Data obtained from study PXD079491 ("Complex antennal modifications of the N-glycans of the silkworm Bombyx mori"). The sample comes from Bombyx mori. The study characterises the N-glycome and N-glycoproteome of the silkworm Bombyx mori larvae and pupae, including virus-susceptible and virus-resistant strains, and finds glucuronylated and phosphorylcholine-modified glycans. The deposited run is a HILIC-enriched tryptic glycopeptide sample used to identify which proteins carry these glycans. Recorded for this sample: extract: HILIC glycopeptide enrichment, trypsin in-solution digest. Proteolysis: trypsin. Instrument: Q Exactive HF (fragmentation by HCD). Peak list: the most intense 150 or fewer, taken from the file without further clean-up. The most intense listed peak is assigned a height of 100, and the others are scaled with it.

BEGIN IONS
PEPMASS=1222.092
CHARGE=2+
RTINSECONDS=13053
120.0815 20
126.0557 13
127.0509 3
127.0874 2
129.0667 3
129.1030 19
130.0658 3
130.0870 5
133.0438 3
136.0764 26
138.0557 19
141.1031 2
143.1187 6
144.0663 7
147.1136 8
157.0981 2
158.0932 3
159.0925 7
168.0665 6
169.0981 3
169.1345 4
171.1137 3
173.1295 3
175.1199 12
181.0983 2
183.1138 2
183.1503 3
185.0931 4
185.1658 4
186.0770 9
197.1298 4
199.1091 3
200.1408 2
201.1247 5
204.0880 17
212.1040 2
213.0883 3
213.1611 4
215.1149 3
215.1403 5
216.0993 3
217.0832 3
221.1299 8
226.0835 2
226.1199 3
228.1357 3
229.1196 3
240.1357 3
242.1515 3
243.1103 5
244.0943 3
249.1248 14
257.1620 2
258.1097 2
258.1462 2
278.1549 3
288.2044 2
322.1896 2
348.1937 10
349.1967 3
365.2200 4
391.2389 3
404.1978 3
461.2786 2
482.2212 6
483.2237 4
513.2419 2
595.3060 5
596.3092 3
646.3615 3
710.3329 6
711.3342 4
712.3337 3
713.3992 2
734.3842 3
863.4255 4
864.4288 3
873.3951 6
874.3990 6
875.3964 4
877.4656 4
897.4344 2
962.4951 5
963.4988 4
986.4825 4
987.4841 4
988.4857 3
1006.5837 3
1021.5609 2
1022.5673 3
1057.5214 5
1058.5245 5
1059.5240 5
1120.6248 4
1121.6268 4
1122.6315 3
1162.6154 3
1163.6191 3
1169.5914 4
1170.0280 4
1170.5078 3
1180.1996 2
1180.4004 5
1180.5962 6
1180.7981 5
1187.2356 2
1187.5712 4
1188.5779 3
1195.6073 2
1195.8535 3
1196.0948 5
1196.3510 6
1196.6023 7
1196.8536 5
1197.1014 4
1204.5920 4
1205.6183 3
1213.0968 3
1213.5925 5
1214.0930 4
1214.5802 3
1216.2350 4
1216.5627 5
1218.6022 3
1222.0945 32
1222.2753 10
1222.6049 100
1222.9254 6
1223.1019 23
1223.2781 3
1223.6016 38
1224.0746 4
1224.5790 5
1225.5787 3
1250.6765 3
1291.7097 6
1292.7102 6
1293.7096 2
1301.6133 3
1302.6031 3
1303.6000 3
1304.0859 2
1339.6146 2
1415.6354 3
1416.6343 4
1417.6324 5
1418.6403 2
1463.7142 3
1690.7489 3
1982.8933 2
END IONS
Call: TFVITTDSDGN(+0.98)ESIVEEDVLMK (prob. 50%) / TFVITTDSDGNESIVEEDVLMK picked at isotope +1 (prob. 35%)
From protein: Fibroin heavy chain (FIBH, P05790)
Protein's organism: Bombyx mori
Observed mass: 2442.169 Da
Identified fragments (first sequence): 120.0815: Imm-F, 129.1030: y1-H2O, 130.0870: y1-NH3, 147.1136: y1, 221.1299: a2, 249.1248: b2, 278.1549: y2, 348.1937: b3, 349.1967: b3+i, 391.2389: y3, 461.2786: b4, 734.3842: y6, 863.4255: y7, 864.4288: y7+i, 962.4951: y8, 963.4988: y8+i, 1162.6154: y10, 1163.6191: y10+i, 1463.7142: y13, 1982.8933: y18